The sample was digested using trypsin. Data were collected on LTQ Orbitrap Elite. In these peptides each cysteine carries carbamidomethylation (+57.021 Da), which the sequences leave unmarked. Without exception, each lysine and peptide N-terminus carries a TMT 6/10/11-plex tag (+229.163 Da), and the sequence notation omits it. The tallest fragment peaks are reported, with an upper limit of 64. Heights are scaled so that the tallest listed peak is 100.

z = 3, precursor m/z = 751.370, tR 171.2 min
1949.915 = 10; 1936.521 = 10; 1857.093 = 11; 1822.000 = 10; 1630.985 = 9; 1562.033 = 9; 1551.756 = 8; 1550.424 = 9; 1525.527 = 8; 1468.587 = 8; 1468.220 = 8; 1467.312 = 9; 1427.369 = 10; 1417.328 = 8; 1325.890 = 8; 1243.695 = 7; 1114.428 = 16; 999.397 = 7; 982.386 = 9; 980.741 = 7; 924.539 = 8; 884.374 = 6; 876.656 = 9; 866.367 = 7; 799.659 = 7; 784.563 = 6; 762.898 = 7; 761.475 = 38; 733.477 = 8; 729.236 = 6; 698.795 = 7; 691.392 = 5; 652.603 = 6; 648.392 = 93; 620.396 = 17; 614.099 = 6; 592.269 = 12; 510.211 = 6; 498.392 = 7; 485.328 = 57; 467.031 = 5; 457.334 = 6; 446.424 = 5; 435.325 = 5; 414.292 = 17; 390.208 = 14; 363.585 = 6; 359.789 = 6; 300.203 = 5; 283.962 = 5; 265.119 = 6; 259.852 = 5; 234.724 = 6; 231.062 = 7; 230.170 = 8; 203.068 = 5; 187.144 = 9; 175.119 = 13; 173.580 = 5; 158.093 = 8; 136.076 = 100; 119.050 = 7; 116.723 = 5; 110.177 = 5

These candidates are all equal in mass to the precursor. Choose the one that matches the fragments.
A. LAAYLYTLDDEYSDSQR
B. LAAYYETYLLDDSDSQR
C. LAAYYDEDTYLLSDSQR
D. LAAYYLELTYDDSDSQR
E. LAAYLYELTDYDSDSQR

Choose A, LAAYLYTLDDEYSDSQR.

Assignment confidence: near certain, 99%
Ion assignments:
136.08,immonium Y
158.09,y1-NH3
175.12,y1
203.07,int(SD)
230.17,tag ion
231.06,int(DD)
265.12,int(YT)
390.21,y3
414.29,b2
457.33,a3
485.33,b3
592.27,y5
620.40,a4
648.39,b4
733.48,a5
761.48,b5
866.37,y7-H2O
884.37,y7
924.54,b6
999.40,y8
1114.43,y9
1949.92,b15